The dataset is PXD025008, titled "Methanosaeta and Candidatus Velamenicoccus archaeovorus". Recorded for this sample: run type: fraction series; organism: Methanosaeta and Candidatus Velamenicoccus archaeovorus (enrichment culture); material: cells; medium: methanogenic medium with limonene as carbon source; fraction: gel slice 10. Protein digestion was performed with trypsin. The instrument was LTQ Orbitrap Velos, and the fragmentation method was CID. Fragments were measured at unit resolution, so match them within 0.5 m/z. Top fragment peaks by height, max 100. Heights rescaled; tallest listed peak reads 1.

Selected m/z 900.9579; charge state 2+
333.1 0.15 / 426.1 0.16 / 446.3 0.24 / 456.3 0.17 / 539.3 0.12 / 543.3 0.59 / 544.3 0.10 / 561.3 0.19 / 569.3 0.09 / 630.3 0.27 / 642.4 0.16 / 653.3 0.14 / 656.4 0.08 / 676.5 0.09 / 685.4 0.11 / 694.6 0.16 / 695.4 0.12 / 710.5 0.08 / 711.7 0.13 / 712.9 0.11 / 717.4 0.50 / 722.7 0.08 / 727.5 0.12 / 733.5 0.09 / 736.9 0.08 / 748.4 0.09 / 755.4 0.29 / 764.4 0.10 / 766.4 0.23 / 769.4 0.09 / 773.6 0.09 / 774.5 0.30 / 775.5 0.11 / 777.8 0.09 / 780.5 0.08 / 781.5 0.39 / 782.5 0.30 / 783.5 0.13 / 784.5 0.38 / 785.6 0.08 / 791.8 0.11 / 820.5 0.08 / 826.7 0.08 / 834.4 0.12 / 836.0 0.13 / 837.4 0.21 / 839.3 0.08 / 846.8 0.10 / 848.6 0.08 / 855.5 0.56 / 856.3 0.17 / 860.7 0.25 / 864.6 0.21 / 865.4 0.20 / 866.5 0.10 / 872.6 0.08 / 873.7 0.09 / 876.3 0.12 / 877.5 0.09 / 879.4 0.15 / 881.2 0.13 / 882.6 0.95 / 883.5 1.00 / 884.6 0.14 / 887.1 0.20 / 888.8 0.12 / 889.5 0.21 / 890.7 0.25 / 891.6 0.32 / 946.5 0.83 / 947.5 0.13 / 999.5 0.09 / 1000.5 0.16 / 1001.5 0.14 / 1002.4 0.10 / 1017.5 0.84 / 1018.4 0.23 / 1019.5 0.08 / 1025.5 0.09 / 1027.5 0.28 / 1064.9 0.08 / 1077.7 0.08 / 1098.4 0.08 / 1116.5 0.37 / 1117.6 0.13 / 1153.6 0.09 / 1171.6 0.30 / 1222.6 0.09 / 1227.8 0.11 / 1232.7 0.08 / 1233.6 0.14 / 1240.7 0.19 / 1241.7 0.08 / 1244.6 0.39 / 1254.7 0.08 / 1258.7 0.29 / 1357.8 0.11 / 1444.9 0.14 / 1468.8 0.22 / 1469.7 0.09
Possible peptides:
1) DGALSIQVAGDGSSPISAR - 99%
Calculated mass: 1799.9014 Da
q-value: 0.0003
Stretches of unproven order: D1-L4, S17-R19
Peak annotations: 1017.5 y11; 946.5 y10; 543.3 y5; 855.5 b9; 717.4 y7; 1244.6 y13; 784.5 b8; 1116.5 y12; 891.6 prec-18^2; 1171.6 b13; 774.5 y8; 1258.7 b14; 1027.5 b11; 630.3 y6; 446.3 y4; 766.4 b8-18; 1018.4 y11+i; 1468.8 b16; 837.4 b9-18; 889.5 y9; 1240.7 b14-18; 856.3 b9+i; 1000.5 y11-17; 333.1 y3; 1444.9 y15; 947.5 y10+i; 1117.6 y12+i; 539.3 b6-18; 1357.8 y14; 775.5 y8+i; 685.4 b7; 544.3 y5+i; 1153.6 b13-18; 1469.7 b16+i; 999.5 y11-18 or a11; 785.6 b8+i; 1241.7 b14-18+i